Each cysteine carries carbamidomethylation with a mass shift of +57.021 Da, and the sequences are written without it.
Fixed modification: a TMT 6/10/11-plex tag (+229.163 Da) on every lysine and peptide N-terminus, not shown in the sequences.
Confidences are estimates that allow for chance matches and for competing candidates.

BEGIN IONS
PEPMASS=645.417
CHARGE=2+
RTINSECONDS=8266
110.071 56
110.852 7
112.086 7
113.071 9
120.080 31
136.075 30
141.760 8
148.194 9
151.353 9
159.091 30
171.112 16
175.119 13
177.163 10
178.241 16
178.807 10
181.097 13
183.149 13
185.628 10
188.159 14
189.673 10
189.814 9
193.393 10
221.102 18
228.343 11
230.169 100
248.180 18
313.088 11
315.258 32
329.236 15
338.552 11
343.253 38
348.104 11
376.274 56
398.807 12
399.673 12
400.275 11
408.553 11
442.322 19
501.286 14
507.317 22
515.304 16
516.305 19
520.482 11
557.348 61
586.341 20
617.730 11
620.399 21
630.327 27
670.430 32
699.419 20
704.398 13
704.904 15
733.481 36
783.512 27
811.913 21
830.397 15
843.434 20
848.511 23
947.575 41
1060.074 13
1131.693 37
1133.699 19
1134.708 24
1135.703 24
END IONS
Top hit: IVDLIMK - 99%
PTMs: only the fixed ones | Intensity explained: 38% | Cleavages seen: 6 of 6 | Precursor neutral mass: 1288.819 Da
Labelled peaks: cleaved tag at 230.169, a1 at 315.258, b1 at 343.253, y1 at 376.274, b2 at 442.322, y2 at 507.317, b3 at 557.348, y3 at 620.399, b4 at 670.430, y4 at 733.481, b5 at 783.512, y5 at 848.511, y6 at 947.575

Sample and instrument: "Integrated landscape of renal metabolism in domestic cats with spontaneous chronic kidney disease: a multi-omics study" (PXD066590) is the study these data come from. The material is from Felis catus. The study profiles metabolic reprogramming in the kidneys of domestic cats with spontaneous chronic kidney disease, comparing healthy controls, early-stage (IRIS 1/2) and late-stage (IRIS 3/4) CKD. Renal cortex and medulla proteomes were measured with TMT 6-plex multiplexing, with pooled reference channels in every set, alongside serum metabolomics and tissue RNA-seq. Sample conditions: material: kidney medulla. Proteins were digested with trypsin. Acquired on Orbitrap Fusion Lumos.